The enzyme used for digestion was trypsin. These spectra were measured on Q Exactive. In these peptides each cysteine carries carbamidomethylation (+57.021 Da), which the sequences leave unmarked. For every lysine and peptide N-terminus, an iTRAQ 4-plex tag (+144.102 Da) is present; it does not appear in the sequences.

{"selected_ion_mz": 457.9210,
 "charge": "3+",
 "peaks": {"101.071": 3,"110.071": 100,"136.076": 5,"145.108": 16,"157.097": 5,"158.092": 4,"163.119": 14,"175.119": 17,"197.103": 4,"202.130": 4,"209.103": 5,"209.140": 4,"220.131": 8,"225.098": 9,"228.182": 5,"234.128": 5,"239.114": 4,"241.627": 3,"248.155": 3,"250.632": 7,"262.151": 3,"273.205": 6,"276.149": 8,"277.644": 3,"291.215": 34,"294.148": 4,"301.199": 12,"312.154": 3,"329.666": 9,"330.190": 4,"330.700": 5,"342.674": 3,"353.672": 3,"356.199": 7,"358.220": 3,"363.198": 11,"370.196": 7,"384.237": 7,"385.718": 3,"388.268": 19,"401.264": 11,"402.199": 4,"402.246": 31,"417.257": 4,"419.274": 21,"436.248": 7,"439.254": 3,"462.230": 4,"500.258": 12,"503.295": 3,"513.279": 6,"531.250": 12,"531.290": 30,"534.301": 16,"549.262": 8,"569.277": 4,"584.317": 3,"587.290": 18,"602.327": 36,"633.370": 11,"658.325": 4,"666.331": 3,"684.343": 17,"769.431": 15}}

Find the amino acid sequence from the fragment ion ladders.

Neutral precursor mass: 1370.741 Da, from m/z 457.9210 at charge 3+.

y series, reading in from the C-terminus, initial value water plus a proton (19.018):
y1 291.215: +272.197 = K(+144.10)
y2 419.274: +128.059 = Q
y3 534.301: +115.027 = D
y4 633.370: +99.069 = V
MH+ exceeds the last y ion by 738.38, corresponding to residues left unassigned

Starting from a proton (1.007), the b series reads from the N-terminus:
b1 202.130: +201.123 = G with the terminal +144.10
b2 301.199: +99.069 = V
b3 402.246: +101.047 = T
b4 531.290: +129.044 = E
b5 602.327: +71.037 = A

Between the cleavages of b 602.327 and y 633.370, by the precursor mass: 137.06 = H

For the matched peptide, GVTEAHVDQK, the calculated mass is 1370.740 Da.

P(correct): 0.99
Fragment matches:
| m/z | ion |
|---|---|
| 291.22 | y1 |
| 419.27 | y2 |
| 534.30 | y3 |
| 633.37 | y4 |
| 385.72 | y5²⁺ |
| 202.13 | b1 |
| 301.20 | b2 |
| 402.25 | b3 |
| 531.29 | b4 |
| 602.33 | b5 |
| 370.20 | b6²⁺ |
| 401.26 | y2-H2O |
| 384.24 | b3-H2O |
| 513.28 | b4-H2O |
| 584.32 | b5-H2O |
| 273.21 | a2 |
| 503.30 | a4 |
| 209.10 | internal-AH |
| 101.07 | imm(Q) |
| 110.07 | imm(H) |
| 145.11 | whole tag |